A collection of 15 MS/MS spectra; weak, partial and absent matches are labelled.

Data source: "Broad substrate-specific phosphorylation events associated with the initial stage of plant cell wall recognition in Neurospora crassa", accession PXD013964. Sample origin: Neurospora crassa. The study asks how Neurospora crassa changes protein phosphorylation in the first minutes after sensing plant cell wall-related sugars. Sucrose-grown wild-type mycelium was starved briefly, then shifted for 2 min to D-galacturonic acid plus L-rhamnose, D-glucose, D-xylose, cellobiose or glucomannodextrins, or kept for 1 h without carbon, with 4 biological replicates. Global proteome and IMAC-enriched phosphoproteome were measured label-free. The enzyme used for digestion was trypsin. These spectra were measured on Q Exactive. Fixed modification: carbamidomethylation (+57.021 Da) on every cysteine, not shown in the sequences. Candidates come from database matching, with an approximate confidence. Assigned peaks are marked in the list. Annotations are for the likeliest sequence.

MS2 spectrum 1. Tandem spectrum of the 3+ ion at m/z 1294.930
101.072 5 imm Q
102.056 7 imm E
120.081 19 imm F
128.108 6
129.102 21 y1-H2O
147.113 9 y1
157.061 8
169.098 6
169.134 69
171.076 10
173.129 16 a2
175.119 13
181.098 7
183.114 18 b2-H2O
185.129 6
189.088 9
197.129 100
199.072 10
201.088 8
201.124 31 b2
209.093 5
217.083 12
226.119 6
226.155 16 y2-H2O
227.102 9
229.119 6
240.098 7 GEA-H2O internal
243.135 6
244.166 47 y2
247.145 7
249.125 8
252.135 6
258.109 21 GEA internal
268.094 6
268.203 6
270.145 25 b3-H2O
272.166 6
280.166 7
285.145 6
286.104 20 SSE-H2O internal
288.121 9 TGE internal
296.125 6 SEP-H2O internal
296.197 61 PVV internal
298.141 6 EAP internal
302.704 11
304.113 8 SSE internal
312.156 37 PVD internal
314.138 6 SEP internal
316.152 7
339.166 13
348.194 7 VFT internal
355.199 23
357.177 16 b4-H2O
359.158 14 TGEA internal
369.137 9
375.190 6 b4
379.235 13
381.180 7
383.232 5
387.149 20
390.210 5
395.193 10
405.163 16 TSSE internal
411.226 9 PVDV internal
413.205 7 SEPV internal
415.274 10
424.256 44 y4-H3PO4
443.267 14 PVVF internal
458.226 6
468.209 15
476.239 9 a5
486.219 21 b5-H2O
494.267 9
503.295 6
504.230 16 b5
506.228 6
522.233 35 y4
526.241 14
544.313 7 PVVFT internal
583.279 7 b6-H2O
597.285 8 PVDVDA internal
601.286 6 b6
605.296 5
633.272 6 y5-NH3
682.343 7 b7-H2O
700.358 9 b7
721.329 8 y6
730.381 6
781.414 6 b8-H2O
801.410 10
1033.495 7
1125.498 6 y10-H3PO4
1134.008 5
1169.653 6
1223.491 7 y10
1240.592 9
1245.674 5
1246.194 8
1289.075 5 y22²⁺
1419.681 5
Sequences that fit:
  VTSSEPVVFTGEAPVDVDATSFFFKDEEEAQPT[+79.9663]PK selected as M+2 (90%)
Calculated monoisotopic mass: 3879.7656 Da
Bonds covered: 11 of 34
Protein: FACT complex subunit ctc-2 (ctc-2, Q8X0X6)
Protein positions: 421-455
Precursor neutral mass: 3881.768 Da (M+2 peak)

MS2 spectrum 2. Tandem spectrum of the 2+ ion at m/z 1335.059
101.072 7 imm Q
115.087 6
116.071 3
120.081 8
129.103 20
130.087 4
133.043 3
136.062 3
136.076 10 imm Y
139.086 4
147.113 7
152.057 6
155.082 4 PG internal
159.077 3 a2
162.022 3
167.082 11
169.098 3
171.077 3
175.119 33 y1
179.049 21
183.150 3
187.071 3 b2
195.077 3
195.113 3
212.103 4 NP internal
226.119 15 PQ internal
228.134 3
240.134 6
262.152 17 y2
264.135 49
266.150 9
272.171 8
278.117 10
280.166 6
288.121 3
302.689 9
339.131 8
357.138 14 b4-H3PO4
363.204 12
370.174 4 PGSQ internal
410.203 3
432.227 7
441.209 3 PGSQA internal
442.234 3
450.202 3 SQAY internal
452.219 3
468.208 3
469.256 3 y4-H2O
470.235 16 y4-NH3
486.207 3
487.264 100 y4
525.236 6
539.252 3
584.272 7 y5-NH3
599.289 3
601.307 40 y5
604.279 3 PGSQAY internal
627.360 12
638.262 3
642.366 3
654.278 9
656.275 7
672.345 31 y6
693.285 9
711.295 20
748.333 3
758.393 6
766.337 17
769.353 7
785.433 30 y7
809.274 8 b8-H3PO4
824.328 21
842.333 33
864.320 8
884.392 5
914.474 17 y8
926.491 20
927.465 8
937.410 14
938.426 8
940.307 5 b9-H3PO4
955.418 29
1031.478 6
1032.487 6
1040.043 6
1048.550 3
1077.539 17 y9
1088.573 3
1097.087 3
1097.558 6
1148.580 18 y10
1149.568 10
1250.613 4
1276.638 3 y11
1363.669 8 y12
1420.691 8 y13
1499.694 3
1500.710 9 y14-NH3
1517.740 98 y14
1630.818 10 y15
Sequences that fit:
  ADS[+79.9663]TLS[+79.9663]DGMLPGSQAYELANPQSR selected as M+1 (50%)
  ADST[+79.9663]LS[+79.9663]DGMLPGSQAYELANPQSR selected as M+1 (45%)
Positional isomers that this scan does not fully resolve.
Protein: WD repeat protein (NCU06039, Q7S4E6)
Protein positions: 174-197
Precursor neutral mass: 2668.103 Da (M+1 peak)

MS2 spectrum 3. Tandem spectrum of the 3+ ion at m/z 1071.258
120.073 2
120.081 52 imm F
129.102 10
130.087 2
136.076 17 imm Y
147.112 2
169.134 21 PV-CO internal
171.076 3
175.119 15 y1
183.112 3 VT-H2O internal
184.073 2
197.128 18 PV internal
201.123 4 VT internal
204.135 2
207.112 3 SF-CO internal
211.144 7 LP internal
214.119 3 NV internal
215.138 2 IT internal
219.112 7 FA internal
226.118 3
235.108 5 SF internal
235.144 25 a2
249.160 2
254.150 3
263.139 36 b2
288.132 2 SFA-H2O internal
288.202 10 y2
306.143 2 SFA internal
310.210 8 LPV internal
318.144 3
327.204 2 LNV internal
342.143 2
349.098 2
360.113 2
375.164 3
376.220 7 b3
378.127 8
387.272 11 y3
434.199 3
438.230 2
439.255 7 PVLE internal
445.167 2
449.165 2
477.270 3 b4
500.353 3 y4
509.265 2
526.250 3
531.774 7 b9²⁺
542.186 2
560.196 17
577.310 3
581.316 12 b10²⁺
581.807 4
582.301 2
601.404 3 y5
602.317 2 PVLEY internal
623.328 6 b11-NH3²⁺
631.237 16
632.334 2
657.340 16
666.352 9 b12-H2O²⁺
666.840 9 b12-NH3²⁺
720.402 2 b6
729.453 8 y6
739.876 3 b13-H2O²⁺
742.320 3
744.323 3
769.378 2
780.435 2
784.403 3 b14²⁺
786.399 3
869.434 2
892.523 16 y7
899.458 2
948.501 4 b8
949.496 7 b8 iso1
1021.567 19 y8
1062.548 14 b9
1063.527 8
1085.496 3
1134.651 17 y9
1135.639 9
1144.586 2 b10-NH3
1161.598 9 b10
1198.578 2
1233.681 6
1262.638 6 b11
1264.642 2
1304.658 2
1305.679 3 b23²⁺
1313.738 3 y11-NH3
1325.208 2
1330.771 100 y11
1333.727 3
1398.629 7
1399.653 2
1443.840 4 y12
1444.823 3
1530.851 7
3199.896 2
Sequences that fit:
  VYITDKDLNVTSFALSLPVLEYQTLVLR selected as M+1 (99%)
Calculated monoisotopic mass: 3209.7588 Da
Bonds covered: 20 of 27
Protein: Coatomer subunit beta' (NCU07319, Q7SA43)
Protein positions: 575-602
Precursor neutral mass: 3210.752 Da (M+1 peak)

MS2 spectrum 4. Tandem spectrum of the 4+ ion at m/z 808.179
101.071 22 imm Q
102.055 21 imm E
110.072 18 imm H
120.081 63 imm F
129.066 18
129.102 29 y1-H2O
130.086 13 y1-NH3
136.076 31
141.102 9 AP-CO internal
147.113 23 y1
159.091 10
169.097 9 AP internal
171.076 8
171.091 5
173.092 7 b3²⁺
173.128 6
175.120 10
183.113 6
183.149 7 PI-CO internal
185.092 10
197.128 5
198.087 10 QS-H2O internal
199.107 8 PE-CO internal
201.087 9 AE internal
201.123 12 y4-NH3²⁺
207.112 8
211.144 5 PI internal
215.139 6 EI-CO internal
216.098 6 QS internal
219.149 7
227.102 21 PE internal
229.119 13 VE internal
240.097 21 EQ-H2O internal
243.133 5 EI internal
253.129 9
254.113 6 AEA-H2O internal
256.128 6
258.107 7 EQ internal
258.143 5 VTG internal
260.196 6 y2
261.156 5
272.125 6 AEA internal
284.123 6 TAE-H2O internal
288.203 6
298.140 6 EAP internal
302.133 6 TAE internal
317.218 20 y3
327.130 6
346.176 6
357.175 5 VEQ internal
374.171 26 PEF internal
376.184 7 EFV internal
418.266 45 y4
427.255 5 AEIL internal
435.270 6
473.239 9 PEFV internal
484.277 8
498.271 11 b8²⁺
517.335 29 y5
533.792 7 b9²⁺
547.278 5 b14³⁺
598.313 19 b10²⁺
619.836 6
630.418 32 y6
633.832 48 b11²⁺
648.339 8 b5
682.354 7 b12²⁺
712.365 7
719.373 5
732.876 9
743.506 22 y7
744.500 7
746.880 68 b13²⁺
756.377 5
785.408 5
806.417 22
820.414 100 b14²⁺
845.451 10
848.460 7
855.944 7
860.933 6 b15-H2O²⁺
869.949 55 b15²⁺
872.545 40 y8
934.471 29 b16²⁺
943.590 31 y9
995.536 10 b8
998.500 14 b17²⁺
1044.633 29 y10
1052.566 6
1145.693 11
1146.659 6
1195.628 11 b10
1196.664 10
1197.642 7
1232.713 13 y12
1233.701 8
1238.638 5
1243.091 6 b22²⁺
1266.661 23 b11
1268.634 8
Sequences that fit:
  TDKFRPIHAEAPEFVEQSTTAEILVTGIK selected as M+2 (99%)
Calculated monoisotopic mass: 3226.6874 Da
Bonds covered: 22 of 28
Protein: ATP synthase subunit beta, mitochondrial (atp-2, P23704)
Protein positions: 149-177
Precursor neutral mass: 3228.687 Da (M+2 peak)

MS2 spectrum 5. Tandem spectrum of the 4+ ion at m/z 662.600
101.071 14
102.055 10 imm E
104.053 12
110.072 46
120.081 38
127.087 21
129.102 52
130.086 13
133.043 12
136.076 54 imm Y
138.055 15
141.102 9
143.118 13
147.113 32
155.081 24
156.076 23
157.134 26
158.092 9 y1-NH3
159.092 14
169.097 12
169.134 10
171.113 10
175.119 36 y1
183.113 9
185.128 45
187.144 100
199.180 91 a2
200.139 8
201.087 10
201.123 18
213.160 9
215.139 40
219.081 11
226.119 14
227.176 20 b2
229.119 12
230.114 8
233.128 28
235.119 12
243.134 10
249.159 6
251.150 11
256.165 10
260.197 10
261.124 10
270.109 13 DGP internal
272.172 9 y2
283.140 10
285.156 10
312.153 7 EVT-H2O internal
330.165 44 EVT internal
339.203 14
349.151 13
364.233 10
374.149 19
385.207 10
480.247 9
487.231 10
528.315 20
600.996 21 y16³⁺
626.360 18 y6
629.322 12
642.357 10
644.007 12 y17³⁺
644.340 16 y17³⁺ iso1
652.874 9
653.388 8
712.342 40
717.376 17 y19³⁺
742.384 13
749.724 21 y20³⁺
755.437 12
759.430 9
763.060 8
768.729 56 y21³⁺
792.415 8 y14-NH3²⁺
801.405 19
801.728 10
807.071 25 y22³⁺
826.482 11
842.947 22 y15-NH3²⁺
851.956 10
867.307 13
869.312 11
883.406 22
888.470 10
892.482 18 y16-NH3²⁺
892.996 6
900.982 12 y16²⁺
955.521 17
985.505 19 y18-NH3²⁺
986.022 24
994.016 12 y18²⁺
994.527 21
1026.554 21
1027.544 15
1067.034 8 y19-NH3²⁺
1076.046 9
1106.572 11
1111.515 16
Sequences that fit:
  LLDGPYGEVTEVYSRPSRPGSIPR selected as M+2 (85%)
  something else (15%)
Calculated monoisotopic mass: 2644.3609 Da
Bonds covered: 10 of 23
Protein: Nuclear pore complex protein An-Nup82 (NCU00209, Q7RXL7)
Protein positions: 351-374
Precursor neutral mass: 2646.371 Da (M+2 peak)

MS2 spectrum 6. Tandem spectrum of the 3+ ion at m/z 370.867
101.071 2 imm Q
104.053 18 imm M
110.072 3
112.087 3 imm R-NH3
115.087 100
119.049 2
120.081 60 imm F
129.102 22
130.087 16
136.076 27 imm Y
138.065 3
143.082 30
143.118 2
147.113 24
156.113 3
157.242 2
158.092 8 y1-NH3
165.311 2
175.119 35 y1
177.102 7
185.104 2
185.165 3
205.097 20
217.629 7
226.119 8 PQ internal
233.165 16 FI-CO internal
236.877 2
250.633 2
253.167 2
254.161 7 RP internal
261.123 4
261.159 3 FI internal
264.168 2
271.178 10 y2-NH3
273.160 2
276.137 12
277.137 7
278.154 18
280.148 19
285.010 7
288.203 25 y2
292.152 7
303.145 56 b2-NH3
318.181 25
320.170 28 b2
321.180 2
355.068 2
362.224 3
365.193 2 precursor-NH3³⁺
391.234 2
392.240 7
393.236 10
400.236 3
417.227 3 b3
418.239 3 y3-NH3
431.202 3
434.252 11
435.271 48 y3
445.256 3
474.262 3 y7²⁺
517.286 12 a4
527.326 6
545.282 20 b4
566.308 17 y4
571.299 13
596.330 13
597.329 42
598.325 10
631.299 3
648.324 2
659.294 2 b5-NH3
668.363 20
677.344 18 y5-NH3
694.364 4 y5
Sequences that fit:
  YRPQMFIR (99%)
Calculated monoisotopic mass: 1109.5804 Da
Bonds covered: 7 of 7
Protein: Elongation factor Tu (NCU03737, Q1K7X3)
Protein positions: 365-372
Precursor neutral mass: 1109.579 Da
Termini: one end was not made by the enzyme

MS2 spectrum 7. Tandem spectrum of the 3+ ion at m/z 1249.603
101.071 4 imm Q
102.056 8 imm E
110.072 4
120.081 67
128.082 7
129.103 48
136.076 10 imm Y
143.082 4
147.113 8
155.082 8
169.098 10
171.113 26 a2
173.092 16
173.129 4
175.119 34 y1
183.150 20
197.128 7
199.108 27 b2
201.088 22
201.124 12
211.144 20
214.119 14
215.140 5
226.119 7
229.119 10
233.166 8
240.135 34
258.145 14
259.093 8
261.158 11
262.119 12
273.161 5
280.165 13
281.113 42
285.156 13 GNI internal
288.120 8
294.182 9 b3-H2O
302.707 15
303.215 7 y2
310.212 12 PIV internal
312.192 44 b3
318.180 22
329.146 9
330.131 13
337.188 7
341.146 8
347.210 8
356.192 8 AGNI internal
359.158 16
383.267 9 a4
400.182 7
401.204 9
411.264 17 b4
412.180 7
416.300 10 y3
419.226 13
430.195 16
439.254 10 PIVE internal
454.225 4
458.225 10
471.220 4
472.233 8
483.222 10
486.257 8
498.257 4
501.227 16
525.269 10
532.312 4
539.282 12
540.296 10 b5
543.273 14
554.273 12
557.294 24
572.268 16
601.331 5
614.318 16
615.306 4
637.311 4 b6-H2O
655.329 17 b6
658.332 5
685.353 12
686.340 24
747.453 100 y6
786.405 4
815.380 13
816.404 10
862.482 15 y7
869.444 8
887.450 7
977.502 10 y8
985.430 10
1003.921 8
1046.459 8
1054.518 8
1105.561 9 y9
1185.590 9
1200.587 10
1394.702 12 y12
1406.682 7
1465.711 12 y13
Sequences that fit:
  TPIVEDYSAGNINDITS[+79.9663]PLSLASTTQDDPAYLKR selected as M+1 (45%)
  TPIVEDYSAGNINDITSPLS[+79.9663]LASTTQDDPAYLKR selected as M+1 (20%)
  TPIVEDYS[+79.9663]AGNINDITSPLSLASTTQDDPAYLKR selected as M+1 (10%)
  TPIVEDYSAGNINDIT[+79.9663]SPLSLASTTQDDPAYLKR selected as M+1 (5%)
  something else (20%)
Positional isomers that this scan does not fully resolve.
Precursor neutral mass: 3745.787 Da (M+1 peak)

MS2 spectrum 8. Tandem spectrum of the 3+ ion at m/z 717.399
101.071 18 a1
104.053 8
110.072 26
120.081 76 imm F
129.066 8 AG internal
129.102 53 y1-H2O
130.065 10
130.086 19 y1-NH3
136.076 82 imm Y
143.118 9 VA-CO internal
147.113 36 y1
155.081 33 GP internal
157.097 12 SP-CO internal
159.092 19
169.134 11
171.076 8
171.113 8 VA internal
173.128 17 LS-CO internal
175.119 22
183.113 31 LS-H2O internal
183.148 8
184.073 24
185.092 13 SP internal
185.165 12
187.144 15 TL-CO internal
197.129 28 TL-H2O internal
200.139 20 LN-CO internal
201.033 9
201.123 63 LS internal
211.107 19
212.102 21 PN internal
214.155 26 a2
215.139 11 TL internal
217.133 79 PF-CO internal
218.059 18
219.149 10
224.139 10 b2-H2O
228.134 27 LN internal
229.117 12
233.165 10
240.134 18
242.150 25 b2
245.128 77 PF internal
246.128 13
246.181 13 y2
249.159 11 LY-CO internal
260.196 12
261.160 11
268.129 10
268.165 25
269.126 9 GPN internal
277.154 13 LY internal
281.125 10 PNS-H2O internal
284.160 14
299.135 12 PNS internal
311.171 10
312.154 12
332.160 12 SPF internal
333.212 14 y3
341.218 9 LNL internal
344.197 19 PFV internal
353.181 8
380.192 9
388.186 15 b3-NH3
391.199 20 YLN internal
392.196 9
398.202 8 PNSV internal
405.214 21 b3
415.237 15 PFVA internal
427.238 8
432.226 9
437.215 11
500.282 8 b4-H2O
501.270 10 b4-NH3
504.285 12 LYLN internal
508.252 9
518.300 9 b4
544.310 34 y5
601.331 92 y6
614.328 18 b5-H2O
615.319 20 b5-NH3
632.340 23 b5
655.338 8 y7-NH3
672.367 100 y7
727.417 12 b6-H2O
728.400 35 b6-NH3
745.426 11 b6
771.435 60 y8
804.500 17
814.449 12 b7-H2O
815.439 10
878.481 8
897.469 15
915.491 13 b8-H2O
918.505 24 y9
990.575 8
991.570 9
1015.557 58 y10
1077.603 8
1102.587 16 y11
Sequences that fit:
  QLYLNLSTLSPFVAGPNSVK selected as M+2 (99%)
Calculated monoisotopic mass: 2147.1627 Da
Bonds covered: 15 of 19
Protein: Homoaconitase, mitochondrial (lys-4, Q870W1)
Protein positions: 357-376
Precursor neutral mass: 2149.175 Da (M+2 peak)

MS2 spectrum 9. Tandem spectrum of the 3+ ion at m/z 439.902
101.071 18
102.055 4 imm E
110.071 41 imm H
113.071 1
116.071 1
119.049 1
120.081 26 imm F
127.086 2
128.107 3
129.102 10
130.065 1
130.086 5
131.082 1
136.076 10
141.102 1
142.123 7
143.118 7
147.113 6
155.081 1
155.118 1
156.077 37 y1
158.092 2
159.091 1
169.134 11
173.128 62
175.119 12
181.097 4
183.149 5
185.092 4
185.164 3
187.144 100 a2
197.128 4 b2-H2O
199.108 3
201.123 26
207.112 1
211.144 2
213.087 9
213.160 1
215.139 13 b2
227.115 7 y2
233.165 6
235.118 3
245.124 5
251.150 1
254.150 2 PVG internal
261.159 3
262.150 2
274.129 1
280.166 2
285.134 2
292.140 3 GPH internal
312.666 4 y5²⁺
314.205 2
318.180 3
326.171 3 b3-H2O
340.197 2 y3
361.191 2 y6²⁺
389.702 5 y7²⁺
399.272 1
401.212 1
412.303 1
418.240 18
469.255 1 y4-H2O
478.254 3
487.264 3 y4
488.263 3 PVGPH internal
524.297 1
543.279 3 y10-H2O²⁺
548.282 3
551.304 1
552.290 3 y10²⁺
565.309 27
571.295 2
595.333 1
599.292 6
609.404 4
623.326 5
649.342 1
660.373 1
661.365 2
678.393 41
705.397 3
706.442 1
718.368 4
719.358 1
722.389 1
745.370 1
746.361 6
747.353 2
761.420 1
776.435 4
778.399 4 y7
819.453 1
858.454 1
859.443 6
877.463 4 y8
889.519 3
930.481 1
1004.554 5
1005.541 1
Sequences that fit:
  TIEPVGPHFLAH (99%)
Calculated monoisotopic mass: 1316.6877 Da
Bonds covered: 9 of 11
Protein: Zuotin (NCU03009, Q1K934)
Protein positions: 37-48
Precursor neutral mass: 1316.684 Da
Termini: one end was not made by the enzyme

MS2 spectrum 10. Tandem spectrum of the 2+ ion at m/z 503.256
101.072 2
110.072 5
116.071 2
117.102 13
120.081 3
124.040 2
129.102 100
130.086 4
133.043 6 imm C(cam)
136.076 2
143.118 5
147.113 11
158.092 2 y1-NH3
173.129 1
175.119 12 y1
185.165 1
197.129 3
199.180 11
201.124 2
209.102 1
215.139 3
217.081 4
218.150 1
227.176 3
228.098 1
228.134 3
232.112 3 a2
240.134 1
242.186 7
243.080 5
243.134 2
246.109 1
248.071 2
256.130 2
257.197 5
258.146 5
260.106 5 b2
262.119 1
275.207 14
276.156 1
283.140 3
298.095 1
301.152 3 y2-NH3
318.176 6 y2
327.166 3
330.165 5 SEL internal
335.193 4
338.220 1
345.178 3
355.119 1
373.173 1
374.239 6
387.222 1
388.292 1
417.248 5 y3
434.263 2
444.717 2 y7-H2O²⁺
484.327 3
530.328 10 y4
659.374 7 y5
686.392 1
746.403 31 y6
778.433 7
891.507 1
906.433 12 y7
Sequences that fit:
  VCSELVE[+14.0157]R (90%)
Calculated monoisotopic mass: 1004.4961 Da
Bonds covered: 7 of 7
Protein: 40S ribosomal protein S20 (NCU06892, Q7S3G1)
Protein positions: 35-42
Precursor neutral mass: 1004.497 Da

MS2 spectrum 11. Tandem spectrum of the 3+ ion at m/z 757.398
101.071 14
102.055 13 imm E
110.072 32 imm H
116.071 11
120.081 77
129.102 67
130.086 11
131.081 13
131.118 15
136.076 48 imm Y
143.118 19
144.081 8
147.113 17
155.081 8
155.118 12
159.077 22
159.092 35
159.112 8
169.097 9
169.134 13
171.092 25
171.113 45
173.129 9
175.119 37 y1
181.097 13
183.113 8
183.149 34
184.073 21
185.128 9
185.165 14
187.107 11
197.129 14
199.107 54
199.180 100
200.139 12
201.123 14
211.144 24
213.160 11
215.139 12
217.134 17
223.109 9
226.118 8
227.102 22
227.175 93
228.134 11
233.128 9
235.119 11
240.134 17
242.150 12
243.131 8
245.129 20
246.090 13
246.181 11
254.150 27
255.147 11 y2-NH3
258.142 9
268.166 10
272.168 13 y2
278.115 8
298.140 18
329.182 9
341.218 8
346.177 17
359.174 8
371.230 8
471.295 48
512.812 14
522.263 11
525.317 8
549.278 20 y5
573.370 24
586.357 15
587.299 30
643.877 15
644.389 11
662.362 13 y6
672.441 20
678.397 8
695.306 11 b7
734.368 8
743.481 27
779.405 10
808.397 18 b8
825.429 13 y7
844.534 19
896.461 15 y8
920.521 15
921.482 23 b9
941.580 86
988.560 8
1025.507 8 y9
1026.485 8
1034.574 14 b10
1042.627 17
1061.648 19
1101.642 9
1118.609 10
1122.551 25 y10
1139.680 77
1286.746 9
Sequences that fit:
  AASNHVDILLLPEAYIGGYPR selected as M+1 (90%)
Calculated monoisotopic mass: 2268.1903 Da
Bonds covered: 12 of 20
Protein: Hydrolase (NCU05387, Q1K8H5)
Protein positions: 33-53
Precursor neutral mass: 2269.172 Da (M+1 peak)

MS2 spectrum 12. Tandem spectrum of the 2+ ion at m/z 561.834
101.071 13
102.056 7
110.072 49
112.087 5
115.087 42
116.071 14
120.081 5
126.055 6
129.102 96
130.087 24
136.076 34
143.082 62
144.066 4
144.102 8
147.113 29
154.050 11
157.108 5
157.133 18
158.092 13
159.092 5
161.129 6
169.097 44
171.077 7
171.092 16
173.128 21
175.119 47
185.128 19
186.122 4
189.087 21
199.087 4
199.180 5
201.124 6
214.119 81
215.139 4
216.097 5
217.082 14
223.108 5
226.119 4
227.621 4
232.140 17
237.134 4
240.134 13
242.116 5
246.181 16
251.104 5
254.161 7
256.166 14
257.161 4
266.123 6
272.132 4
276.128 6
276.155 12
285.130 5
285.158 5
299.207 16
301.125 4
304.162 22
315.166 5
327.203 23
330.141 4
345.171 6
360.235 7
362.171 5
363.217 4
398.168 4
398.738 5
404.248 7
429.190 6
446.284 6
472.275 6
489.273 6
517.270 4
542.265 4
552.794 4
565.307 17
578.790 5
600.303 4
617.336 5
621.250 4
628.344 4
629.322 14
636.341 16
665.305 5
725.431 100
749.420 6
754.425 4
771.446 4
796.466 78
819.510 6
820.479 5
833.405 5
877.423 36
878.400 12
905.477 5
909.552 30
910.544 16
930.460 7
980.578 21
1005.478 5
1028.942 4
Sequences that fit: no reliable match
Precursor neutral mass: 1121.653 Da

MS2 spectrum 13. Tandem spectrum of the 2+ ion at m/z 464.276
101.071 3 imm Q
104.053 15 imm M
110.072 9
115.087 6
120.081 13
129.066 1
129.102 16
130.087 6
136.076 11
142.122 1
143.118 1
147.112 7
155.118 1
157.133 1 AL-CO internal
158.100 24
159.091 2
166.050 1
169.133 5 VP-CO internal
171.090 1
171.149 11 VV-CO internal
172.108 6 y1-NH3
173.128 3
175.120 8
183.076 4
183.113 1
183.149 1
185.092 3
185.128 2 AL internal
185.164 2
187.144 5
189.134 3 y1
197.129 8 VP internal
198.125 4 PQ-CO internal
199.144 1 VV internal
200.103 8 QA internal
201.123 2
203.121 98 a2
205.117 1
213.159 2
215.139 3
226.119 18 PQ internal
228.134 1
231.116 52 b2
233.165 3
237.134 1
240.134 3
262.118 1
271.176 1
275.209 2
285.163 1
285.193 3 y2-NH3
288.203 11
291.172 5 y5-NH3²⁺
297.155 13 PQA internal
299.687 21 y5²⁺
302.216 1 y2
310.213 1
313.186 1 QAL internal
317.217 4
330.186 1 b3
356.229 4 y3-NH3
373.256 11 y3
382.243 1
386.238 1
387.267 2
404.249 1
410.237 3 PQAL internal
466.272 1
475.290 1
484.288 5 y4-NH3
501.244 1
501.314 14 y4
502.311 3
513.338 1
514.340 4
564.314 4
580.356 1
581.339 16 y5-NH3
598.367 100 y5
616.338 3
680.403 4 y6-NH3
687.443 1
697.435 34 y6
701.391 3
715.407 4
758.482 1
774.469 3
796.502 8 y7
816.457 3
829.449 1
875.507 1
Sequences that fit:
  MVVPQALR[+14.0157] (85%)
  something else (15%)
Calculated monoisotopic mass: 926.5372 Da
Bonds covered: 7 of 7
Precursor neutral mass: 926.537 Da

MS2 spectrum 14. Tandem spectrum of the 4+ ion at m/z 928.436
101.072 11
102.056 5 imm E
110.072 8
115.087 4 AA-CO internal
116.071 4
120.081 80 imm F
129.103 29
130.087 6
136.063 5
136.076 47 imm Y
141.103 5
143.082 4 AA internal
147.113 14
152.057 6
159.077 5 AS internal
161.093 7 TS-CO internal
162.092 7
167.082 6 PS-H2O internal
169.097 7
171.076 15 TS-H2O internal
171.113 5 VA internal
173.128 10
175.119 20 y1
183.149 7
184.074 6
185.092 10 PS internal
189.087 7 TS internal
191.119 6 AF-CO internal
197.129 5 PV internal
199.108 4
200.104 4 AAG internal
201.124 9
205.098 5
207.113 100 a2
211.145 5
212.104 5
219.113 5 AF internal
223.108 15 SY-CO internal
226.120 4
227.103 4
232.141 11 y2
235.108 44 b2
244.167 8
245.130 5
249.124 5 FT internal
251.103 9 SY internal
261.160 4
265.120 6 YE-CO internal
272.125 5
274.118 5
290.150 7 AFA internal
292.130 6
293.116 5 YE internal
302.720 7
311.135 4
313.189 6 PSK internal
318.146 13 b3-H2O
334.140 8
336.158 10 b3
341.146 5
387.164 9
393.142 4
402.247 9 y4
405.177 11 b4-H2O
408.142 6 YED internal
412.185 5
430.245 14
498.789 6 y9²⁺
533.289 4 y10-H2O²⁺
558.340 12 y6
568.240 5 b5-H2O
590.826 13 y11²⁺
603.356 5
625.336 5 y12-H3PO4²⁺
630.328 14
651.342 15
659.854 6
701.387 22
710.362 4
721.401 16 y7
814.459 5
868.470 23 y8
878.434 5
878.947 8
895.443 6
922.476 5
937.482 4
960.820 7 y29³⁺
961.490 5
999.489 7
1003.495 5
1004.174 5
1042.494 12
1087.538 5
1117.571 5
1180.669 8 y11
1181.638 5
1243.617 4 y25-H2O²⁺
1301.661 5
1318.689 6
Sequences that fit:
  SFTSYEDASAFAAGRPVASATSTSS[+79.9663]PSKFYGVAVGR selected as M+1 (50%)
  SFTSYEDAS[+79.9663]AFAAGRPVASATSTSSPSKFYGVAVGR selected as M+1 (5%)
  SFTSYEDASAFAAGRPVAS[+79.9663]ATSTSSPSKFYGVAVGR selected as M+1 (5%)
  SFTSYEDASAFAAGRPVASATS[+79.9663]TSSPSKFYGVAVGR selected as M+1 (5%)
  something else (35%)
Positional isomers that this scan does not fully resolve.
Precursor neutral mass: 3709.715 Da (M+1 peak)

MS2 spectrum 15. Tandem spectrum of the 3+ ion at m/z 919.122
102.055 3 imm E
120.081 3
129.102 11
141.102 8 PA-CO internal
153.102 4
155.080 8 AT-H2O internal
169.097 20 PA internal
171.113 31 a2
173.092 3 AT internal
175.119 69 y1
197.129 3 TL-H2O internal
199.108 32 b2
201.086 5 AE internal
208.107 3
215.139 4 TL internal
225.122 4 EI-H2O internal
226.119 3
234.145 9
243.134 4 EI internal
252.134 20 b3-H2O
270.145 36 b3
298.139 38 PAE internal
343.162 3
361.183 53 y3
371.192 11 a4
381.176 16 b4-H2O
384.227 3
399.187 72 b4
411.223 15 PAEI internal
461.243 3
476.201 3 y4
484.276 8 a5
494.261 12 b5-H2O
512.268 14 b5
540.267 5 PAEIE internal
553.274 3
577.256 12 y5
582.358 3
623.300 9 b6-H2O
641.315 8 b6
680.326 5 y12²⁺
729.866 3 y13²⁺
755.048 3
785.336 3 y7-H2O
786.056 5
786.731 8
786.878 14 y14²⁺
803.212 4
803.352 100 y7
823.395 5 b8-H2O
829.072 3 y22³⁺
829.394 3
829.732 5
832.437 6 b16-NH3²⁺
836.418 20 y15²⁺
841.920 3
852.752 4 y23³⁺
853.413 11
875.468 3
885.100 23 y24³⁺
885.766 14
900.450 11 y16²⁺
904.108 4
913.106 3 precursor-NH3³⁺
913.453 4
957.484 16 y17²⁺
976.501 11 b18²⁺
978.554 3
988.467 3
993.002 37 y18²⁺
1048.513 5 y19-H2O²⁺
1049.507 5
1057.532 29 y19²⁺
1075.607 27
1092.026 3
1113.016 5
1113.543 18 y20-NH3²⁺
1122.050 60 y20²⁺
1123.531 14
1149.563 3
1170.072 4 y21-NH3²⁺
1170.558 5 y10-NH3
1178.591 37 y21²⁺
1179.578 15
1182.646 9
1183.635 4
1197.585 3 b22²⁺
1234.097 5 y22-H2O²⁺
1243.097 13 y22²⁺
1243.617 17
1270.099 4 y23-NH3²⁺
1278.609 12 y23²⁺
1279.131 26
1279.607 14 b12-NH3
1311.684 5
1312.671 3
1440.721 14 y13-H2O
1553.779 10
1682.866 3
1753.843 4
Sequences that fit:
  TPAEIEEANKVNVATLRDPETDADR selected as M+1 (99%)
Calculated monoisotopic mass: 2753.3468 Da
Bonds covered: 18 of 24
Protein: Cytochrome b-c1 complex subunit Rieske, mitochondrial (fes-1, P07056)
Protein positions: 137-161
Precursor neutral mass: 2754.344 Da (M+1 peak)